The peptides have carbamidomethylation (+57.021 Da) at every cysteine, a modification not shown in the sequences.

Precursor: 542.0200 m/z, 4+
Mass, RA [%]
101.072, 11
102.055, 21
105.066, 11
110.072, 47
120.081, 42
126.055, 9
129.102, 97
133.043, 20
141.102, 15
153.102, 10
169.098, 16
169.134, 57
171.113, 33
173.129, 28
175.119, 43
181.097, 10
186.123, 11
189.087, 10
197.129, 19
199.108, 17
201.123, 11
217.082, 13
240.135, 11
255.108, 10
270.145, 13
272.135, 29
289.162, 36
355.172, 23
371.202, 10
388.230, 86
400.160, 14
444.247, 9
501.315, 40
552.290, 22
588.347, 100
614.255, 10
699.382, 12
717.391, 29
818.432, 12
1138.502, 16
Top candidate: [+43.0058]-TPVSDRVTKCCTESLVNR
Confidence: very likely, 90%
PTMs: carbamylation on the N-terminus
Molecular formula: C86H149N29O32S2
Bond coverage: 8 of 17
Protein's organism: Homo sapiens
Order not shown by the fragments: T1-K9
Fragment matches:
- 175.12: y_1
- 289.16: y_2
- 388.23: y_3
- 501.32: y_4
- 588.35: y_5
- 717.39: y_6
- 818.43: y_7
- 1138.50: y_9
- 272.14: y_2-NH3
- 371.20: y_3-NH3
- 699.38: y_6-H2O
- 169.13: int. PV-CO
- 173.13: int. VT-CO
- 189.09: int. ES-CO
- 197.13: int. PV
- 201.12: int. VT
- 217.08: int. ES
- 102.06: imm E
- 133.04: imm C(cam)

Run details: The material is from Homo sapiens. Sample details: material: cell culture supernatant; extract: secreted protein fraction; treatment: interleukin 1-beta; method: data-dependent LC-MS/MS, Q Exactive, label-free. Digestion: trypsin. Dissociation method: HCD.